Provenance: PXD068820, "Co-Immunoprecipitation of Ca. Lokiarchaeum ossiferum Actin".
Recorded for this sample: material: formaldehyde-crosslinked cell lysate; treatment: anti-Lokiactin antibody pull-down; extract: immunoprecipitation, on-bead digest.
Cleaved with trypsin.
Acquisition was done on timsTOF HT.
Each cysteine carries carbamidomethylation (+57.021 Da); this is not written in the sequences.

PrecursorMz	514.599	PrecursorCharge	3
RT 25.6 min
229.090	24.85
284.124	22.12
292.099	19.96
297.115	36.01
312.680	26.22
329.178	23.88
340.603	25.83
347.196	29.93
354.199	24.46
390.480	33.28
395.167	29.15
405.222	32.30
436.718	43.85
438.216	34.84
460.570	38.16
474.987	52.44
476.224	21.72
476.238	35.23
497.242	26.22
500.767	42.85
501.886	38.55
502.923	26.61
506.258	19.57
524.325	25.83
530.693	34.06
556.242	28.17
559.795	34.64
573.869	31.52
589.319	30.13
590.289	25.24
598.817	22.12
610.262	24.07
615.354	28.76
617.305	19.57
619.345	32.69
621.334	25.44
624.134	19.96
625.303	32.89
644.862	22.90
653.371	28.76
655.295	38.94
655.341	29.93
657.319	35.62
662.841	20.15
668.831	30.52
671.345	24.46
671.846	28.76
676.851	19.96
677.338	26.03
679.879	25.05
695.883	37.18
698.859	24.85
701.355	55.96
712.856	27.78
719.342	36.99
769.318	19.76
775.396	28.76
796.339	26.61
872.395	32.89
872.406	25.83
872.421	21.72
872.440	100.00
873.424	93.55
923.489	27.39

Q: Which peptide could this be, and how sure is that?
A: EANNLKPGELEEAK
Confidence in the match: high, 99%

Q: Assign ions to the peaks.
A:
* 872.440 = y8
* 436.718 = y8 2+
* 500.767 = y9 2+
* 655.295 = int PGELEE
* 297.115 = b3-H2O
* 476.238 = y4
* 589.319 = y5
* 347.196 = y3
* 671.846 = y12 2+ 13C
* 775.396 = y7
* 671.345 = y12 2+
* 329.178 = y3-H2O
* 284.124 = int PGE
* 662.841 = y12-NH3 2+

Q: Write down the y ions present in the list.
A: y3, y4, y5, y7, y8, y9 and y12.